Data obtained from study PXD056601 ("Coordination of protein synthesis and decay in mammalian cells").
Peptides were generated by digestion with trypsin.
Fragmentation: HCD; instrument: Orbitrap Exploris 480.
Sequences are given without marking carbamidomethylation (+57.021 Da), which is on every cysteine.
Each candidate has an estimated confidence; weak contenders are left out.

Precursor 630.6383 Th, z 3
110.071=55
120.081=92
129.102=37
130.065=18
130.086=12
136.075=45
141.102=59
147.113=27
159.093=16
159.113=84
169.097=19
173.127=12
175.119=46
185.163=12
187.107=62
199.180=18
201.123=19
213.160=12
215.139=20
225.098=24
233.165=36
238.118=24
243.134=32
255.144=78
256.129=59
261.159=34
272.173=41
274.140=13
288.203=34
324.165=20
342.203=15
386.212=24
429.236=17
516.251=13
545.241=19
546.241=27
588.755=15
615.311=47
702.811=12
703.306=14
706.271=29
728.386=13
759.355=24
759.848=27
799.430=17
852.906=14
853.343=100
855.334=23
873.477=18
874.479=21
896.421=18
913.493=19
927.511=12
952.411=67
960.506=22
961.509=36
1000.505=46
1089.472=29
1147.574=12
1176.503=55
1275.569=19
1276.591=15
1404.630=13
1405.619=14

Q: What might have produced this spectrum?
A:
1. VSSVLEVSHVFCCPNR: 0.99

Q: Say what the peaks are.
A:
110.071	immonium H
120.081	immonium F
159.113	a2
169.097	b2-H2O
175.119	y1
185.163	VL-CO internal
187.107	b2
213.160	VL internal
215.139	LE-CO internal
225.098	SH internal
243.134	LE internal
256.129	b3-H2O
274.140	b3
324.165	VSH internal
342.203	VLE internal
386.212	y3
429.236	SVLE internal
545.241	y8^2
546.241	y4
588.755	y9^2
702.811	y11^2
703.306	y11^2 isotope
706.271	y5
759.355	y12^2
853.343	y6
952.411	y7
1089.472	y8
1176.503	y9
1275.569	y10

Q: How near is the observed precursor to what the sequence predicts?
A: A theoretical m/z of 630.6381 puts the error at +0.4 ppm.

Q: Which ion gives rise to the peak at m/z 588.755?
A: Peak at m/z 588.755, assigned y9^2: the last 9 residues (SHVFCCPNR), charge 2+.